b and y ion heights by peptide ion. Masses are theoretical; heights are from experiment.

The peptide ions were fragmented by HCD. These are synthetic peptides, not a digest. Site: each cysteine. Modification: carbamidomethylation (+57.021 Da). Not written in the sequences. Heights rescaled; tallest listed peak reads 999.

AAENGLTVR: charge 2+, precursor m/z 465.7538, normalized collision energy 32
143.081	519	b2
175.119	360	y1
272.124	70	b3
274.187	150	y2
330.195	20	y6^2+
375.235	579	y3
488.319	170	y4
545.341	689	y5
659.383	999	y6
788.426	819	y7
859.463	120	y8

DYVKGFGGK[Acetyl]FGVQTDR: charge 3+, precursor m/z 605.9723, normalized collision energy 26
175.119	80	y1
260.130	50	y4^2+
279.098	150	b2
290.146	30	y2
309.664	40	y5^2+
378.166	60	b3
391.194	170	y3
411.709	210	y7^2+
496.762	40	y8^2+
497.753	130	b9^2+
519.252	579	y4
571.287	30	b10^2+
599.798	60	b11^2+
618.321	210	y5
655.828	10	y12^2+
675.342	999	y6
710.351	60	b6
719.875	140	y13^2+
767.372	30	b7
769.410	280	y14^2+
822.410	729	y7
824.394	60	b8
992.516	10	y8
994.499	330	b9
1049.537	10	y9
1141.568	50	b10
1198.589	80	b11
1297.658	20	b12

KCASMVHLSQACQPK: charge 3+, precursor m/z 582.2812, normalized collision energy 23
407.689	999	b7^2+
464.231	500	b8^2+
808.871	999	y14^2+
818.383	500	y7

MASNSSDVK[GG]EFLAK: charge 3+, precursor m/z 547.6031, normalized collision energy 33
147.113	500	y1
203.085	569	b2
218.150	759	y2
290.117	30	b3
331.234	350	y3
425.245	150	y6^2+
474.779	210	y7^2+
478.302	500	y4
532.293	70	y8^2+
575.809	70	y9^2+
607.345	919	y5
619.325	280	y10^2+
676.346	120	y11^2+
693.251	120	b7
719.862	260	y12^2+
755.381	250	y13^2+
849.483	999	y6
948.551	360	y7
1063.578	430	y8
1150.610	490	y9
1237.642	370	y10

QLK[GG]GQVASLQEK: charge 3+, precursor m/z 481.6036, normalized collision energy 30
147.113	110	y1
242.150	80	b2
259.153	20	y4^2+
276.155	100	y2
302.669	30	y5^2+
338.187	30	y6^2+
404.214	140	y3
484.288	30	b3
517.298	220	y4
541.309	140	b4
601.330	40	y10^2+
604.330	989	y5
669.368	70	b5
675.367	999	y6
768.436	30	b6
774.436	230	y7

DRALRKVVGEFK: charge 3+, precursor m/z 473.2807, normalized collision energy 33
147.113	384	y1
294.181	384	y2
306.682	38	b5^2+
370.730	19	b6^2+
469.798	38	b8^2+
480.245	19	y4
498.309	77	b9^2+
562.830	999	b10^2+
573.853	38	y10^2+
636.365	230	b11^2+